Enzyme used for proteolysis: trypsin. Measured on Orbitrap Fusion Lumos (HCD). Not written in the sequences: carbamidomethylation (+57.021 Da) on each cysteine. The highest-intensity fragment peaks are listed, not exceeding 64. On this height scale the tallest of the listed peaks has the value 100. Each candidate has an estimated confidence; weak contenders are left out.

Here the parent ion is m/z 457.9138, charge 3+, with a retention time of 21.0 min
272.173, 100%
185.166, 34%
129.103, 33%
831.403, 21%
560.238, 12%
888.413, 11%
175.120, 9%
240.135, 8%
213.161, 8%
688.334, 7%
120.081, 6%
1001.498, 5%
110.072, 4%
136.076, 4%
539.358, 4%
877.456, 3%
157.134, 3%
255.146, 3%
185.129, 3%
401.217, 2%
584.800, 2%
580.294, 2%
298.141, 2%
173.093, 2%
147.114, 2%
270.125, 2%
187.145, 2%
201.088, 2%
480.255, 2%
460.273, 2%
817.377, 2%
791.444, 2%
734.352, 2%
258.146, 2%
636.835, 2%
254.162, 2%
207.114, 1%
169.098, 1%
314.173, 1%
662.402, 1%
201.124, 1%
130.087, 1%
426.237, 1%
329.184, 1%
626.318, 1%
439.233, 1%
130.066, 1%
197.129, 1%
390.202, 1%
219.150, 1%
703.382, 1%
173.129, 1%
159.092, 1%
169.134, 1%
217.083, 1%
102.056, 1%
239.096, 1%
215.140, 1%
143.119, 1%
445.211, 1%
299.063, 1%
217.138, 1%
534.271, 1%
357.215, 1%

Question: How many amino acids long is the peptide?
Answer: Residues: 12.

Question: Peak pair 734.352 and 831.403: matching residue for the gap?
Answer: The interval measures 97.051 and matches proline (P), residue mass 97.053.

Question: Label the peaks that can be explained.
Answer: 102.06 imm(E) | 120.08 imm(F) | 157.13 internal-LA-CO | 169.10 internal-PA | 173.09 internal-AE-CO | 175.12 y1 | 185.13 internal-LA | 185.17 a2 | 201.09 internal-AE | 213.16 b2 | 240.14 internal-EK-H2O | 254.16 y2-H2O | 255.15 y2-NH3 | 258.15 internal-EK | 272.17 y2 | 298.14 internal-PAE | 314.17 internal-LAE | 329.18 internal-AEK | 426.24 internal-AEKP | 445.21 internal-PAEF | 480.26 y8^2 | 534.27 y4 | 560.24 internal-PAEFD | 580.29 y10^2 | 636.84 y11^2 | 734.35 y6 | 831.40 y7

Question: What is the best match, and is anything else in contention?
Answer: VLAEKPAEFDPR
How sure: 0.99

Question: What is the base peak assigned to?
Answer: The signal at m/z 272.173 is annotated y2: the last 2 residues (PR), charge 1+.